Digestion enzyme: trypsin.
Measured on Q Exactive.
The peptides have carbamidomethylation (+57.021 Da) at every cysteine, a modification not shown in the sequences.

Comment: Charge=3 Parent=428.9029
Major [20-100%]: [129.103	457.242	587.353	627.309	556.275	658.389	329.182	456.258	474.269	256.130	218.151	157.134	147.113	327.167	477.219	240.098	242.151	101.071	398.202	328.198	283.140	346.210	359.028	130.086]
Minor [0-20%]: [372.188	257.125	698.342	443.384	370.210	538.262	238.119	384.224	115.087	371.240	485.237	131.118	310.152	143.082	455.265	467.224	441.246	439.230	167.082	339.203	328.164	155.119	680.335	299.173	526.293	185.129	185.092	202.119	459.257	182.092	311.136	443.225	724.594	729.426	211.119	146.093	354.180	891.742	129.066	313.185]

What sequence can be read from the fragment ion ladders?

Given a precursor m/z of 428.9029 and a charge of 3+, the neutral mass equals 1283.687 Da.

Reading from the C-terminal end, the y series starts at water plus a proton (19.018):
y1 147.113: +128.095 = K
y2 218.151: +71.038 = A
y3 346.210: +128.059 = Q
y4 474.269: +128.059 = Q
y5 587.353: +113.084 = L/I
y6 658.389: +71.036 = A
y7 729.426: +71.037 = A
Intact peptide (MH+) less the final y ion: 555.27 = an unresolved gap

The b ladder begins at 1.007 (a proton) and is read from the N-terminus:
b ion 398.202: +397.195 = an unresolved gap
b ion 485.237: +87.035 = S
b ion 556.275: +71.038 = A
b ion 627.309: +71.034 = A
b ion 698.342: +71.033 = A

These steps get as far as [397.195]SAAALQQAK, leaving the gaps open. Any L could be I.

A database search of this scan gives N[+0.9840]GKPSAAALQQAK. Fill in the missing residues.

Gap 397.195 -> N[+0.9840]GKP (397.196)
Calculated mass 1283.683 Da; observed 1283.687 Da.

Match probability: 95%
Ion assignments:
y1+: 147.113
y2+: 218.151
y3+: 346.210
y4+: 474.269
y5+: 587.353
y6+: 658.389
y7+: 729.426
b4+: 398.202
b5+: 485.237
b6+: 556.275
b7+: 627.309
b8+: 698.342
y1-H2O+: 129.103
y1-NH3+: 130.086
y3-H2O+: 328.198
y3-NH3+: 329.182
y4-H2O+: 456.258
y4-NH3+: 457.242
b3-H2O+: 283.140
b5-H2O+: 467.224
b6-H2O+: 538.262
b8-H2O+: 680.335
a4+: 370.210
internal AA-CO: 115.087
internal AA: 143.082
internal AL-CO: 157.134
internal PS-H2O: 167.082
internal PS: 185.092
internal AL: 185.129
internal PSA-H2O: 238.119
internal LQ: 242.151
internal PSA: 256.130
internal QQ: 257.125
internal KPS: 313.185
internal PSAA: 327.167
internal QQA: 328.164
internal KPSA: 384.224
internal ALQQ: 441.246
immonium Q: 101.071